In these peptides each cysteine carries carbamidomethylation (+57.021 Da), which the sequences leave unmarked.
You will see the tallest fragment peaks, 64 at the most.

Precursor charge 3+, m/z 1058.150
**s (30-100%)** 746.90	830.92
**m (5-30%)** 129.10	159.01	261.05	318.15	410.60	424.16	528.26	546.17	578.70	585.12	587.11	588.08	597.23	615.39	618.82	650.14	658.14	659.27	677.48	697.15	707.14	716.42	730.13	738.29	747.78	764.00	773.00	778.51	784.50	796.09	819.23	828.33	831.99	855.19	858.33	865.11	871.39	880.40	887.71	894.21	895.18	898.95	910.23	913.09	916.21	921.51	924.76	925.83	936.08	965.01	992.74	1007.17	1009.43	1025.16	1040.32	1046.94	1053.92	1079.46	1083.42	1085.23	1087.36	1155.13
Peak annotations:
261.05,y3+
318.15,y4+
650.14,y8+
707.14,y9+
865.11,y11+
936.08,y12+
784.50,y19++
913.09,y23++
659.27,b5+
916.21,b8+
1083.42,b22++
1007.17,y13+ or y25++
Call: NFHFLIGSNETSGGGSPASMSSAASAGSSSAGGGK - 0.90
Modified residues: none
Calculated monoisotopic mass: 3171.4163 Da
Intensity explained: 20%
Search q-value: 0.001
Species: Drosophila melanogaster
Precursor neutral mass: 3171.428 Da
Residues the ladder does not order: N1-L5, I6-S8, N9-S12, G13-S16, P17-S22, S25-A26, S28-A31, G33-K35

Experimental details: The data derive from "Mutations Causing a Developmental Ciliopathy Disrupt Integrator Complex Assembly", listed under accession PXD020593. Species listed for the study: Drosophila melanogaster and Homo sapiens. Recorded for this sample: strain: S2. The protein sample was treated with trypsin for digestion. Instrument = Orbitrap Fusion. The fragment scans are low resolution (about ±0.5 m/z).